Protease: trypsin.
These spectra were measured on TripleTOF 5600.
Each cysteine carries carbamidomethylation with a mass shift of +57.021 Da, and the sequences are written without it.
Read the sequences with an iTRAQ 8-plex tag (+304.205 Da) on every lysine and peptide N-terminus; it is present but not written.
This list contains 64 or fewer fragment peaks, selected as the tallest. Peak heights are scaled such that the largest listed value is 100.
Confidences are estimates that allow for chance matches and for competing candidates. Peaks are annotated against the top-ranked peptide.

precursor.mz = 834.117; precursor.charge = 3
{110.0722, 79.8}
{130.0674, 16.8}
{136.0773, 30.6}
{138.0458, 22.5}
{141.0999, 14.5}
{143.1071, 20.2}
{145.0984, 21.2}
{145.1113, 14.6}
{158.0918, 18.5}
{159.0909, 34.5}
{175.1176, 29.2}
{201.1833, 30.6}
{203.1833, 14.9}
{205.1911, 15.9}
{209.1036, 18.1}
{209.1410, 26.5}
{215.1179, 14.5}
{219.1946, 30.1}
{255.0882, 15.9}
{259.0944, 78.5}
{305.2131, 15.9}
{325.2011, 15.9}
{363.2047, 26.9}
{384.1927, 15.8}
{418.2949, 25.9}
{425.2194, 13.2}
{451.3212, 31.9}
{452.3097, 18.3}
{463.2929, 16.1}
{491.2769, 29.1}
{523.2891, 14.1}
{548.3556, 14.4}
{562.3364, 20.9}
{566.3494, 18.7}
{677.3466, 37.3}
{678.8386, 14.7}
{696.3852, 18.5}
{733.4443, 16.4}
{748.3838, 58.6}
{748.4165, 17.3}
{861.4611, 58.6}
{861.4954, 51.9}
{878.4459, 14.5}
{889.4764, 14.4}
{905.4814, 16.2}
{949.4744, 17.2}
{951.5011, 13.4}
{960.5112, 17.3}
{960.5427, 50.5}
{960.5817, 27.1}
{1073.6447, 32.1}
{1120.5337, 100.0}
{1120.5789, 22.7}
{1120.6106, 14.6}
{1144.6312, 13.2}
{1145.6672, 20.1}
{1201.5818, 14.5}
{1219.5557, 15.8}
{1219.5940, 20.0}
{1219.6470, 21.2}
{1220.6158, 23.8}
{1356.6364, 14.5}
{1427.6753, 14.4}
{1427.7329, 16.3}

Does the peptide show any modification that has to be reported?
None to report.

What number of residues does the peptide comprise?
20 residues in total.

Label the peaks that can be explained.
y1 +R at 175.1176; y3 +ST at 363.2047; y7 at 878.4459; y8 +A at 949.4744; y10 +GN at 1120.5337; y11 +V at 1219.5940; y12^2 +H at 678.8386; y13 +A at 1427.6753; b2 +WA at 562.3364; b3 +D at 677.3466; b4 +A at 748.3838; b5 +L at 861.4611; b6 +V at 960.5427; b7 +I at 1073.6447; y1-NH3 at 158.0918; y11-H2O at 1201.5818; a1 at 463.2929; AH internal at 209.1036; imm(H) at 110.0722; imm(W) at 159.0909; cleaved tag at 305.2131

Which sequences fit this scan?
WADALVIAHVGNASLWESTR - 99%